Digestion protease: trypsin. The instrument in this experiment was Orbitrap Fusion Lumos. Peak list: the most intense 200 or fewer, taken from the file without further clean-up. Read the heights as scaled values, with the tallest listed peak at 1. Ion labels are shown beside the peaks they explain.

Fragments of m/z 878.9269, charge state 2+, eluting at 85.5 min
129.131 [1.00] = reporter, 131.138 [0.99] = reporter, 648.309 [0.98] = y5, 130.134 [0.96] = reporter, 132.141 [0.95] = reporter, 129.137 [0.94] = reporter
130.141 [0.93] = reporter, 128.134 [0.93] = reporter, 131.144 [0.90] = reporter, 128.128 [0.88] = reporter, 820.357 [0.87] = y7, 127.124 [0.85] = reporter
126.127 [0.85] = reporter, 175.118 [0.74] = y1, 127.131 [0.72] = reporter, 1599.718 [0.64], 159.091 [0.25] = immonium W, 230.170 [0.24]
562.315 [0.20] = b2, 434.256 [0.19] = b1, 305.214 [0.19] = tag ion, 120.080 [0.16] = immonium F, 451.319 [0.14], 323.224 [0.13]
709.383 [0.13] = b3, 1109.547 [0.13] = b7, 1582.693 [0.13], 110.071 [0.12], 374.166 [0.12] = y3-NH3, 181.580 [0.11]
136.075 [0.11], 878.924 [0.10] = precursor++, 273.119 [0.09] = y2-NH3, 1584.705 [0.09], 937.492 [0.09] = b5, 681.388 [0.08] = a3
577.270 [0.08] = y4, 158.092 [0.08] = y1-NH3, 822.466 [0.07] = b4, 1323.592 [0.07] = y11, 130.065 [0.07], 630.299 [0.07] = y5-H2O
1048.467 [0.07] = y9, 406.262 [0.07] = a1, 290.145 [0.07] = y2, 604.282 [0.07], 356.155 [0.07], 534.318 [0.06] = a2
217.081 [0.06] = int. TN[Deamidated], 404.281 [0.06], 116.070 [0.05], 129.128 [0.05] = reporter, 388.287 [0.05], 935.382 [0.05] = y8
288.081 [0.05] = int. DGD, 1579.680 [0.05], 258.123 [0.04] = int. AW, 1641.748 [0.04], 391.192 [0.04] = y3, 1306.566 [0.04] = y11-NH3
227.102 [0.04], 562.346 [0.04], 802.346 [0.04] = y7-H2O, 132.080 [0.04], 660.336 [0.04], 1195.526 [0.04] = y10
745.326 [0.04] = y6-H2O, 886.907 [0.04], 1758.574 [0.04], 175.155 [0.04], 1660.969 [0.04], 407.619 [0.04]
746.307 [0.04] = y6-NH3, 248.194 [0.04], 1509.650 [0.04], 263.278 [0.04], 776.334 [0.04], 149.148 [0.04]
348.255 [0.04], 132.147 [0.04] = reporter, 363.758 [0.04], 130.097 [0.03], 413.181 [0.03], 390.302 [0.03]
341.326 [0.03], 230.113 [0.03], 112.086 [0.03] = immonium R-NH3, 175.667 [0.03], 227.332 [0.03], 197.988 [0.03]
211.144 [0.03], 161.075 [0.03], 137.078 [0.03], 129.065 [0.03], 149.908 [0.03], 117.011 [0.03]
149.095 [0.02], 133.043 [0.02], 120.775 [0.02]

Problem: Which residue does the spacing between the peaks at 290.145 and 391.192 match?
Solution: The observed gap, 101.047, agrees with the residue mass of threonine (T), 101.048.

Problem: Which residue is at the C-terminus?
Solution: Arginine, written R.

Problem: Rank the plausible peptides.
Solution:
  [TMTpro]-EQFLDGDAWTN[Deamidated]R 99%

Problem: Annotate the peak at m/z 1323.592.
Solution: Identity of m/z 1323.592: y11 - the last 11 residues (QFLDGDAWTNR), charge 1+.

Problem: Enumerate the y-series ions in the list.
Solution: y1, y2, y3, y4, y5, y7, y8, y9, y10 and y11.